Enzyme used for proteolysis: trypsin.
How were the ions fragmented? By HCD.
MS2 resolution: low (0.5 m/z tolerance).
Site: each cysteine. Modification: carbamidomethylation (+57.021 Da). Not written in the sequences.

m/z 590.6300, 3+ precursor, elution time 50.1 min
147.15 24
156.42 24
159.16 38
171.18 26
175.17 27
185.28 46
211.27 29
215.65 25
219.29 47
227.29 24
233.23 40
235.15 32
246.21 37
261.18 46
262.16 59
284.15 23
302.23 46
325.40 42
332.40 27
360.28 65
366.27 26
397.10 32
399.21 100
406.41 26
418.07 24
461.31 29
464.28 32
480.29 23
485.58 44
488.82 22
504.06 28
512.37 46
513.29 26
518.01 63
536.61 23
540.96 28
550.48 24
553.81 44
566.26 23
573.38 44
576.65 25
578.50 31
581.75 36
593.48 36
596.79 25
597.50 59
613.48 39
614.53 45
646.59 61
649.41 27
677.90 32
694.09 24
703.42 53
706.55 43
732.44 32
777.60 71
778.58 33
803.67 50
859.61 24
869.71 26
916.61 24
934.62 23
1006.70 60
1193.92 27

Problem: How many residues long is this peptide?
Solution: Length: 16 residues.

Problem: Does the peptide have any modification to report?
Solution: Yes. To report: oxidation on M3.

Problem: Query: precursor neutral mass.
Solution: The neutral mass is 1768.868 Da, from (m/z − 1.00728) × 3.

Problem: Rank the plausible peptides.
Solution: {"FAM(+15.99)LVSVNDAGHIHSR": "confident, 99%"}

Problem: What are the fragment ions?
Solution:
175.17,y1
219.29,b2
262.16,y2
325.40,y5++
366.27,b3
399.21,y3
461.31,b4-H2O
504.06,y9++ or b14+++
512.37,y4
550.48,a5
578.50,b5
596.79,y11++
646.59,y12++
649.41,y5
694.09,y13-H2O++
706.55,y6
777.60,y7
778.58,y7 M+1
1006.70,y9

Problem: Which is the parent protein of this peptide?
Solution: General stress protein 26, putative (DR_1146, Q9RV83), residues 48 to 63.

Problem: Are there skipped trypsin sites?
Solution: Zero missed sites.

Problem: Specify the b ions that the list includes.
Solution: b2, b3 and b5.

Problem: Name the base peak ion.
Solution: What appears at m/z 399.21 is y3, namely the last 3 residues (HSR), charge 1+.